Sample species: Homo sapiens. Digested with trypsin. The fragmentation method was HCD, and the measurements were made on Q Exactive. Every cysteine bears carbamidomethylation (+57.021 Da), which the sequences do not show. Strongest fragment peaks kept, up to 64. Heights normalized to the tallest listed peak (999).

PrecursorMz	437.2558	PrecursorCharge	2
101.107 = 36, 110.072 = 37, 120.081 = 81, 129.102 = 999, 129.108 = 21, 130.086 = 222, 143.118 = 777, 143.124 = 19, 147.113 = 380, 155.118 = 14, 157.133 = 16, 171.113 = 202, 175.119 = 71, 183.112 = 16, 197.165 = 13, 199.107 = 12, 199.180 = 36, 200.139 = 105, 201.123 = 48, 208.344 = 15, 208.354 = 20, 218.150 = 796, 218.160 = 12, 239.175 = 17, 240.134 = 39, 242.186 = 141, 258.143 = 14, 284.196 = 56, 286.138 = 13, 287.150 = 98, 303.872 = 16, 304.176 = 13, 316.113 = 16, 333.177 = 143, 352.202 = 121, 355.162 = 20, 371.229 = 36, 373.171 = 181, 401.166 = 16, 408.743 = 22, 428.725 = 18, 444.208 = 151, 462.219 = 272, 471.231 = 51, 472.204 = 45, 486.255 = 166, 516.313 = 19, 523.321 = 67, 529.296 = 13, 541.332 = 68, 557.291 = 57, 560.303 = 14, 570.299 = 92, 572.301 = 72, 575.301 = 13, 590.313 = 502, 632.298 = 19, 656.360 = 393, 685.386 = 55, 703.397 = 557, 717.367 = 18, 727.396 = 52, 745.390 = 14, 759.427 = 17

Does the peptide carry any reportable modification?
Negative.

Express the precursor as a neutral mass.
Neutral mass = 2 × (m/z − 1.00728) = 872.497 Da.

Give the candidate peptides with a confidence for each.
GLLKEDAK, probability 0.99

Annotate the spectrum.
mz,ion
147.11,y1
218.15,y2
333.18,y3
462.22,y4
590.31,y5
703.40,y6
352.20,y6 2+
408.74,y7 2+
171.11,b2
284.20,b3
541.33,b5
656.36,b6
727.40,b7
129.10,y1-H2O
130.09,y1-NH3
200.14,y2-H2O
201.12,y2-NH3
444.21,y4-H2O
572.30,y5-H2O
287.15,y5-NH3 2+
685.39,y6-H2O
523.32,b5-H2O
143.12,a2
240.13,int(KE-H2O)
242.19,int(LK)
258.14,int(KE)
316.11,int(EDA)
355.16,int(KED-H2O)
371.23,int(LKE)
373.17,int(KED)
486.26,int(LKED)
101.11,imm K